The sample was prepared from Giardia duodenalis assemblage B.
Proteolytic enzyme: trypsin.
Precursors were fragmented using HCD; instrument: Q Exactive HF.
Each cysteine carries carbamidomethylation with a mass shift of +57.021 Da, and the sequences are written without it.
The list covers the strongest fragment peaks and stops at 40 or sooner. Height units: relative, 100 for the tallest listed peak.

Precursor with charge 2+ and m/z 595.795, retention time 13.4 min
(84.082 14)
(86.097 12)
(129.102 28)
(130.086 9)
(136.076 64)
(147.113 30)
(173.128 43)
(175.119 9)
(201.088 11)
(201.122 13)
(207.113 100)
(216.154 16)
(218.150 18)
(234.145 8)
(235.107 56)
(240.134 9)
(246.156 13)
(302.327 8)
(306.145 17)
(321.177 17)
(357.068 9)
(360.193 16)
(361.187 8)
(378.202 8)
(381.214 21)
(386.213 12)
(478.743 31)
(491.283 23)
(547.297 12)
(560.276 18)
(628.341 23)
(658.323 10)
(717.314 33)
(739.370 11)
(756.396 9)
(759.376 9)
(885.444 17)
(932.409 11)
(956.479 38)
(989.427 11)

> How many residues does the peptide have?
Residue count: 11.

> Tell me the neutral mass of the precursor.
1189.575 Da, the result of (m/z minus 1.00728) times 2.

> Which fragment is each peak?
147.113 [y1 +K]; 234.145 [y2 +S]; 321.177 [y3 +S]; 491.283 [y5 +GL]; 628.341 [y6 +H]; 756.396 [y7 +Q]; 885.444 [y8 +E]; 956.479 [y9 +A]; 478.743 [y9++]; 560.276 [y10++ +Y]; 235.107 [b2 +AY]; 306.145 [b3 +A]; 129.102 [y1-H2O]; 130.086 [y1-NH3]; 739.370 [y7-NH3]; 207.113 [a2]; 173.128 [int(LS-CO)]; 201.088 [int(AE)]; 201.122 [int(LS)]; 84.082 [immonium K-NH3]; 86.097 [immonium L/I]; 136.076 [immonium Y]

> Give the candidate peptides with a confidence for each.
AYAEQHGLSSK [0.99]

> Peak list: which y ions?
y1, y2, y3, y5, y6, y7, y8, y9 and y10.

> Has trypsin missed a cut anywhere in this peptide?
No site was missed.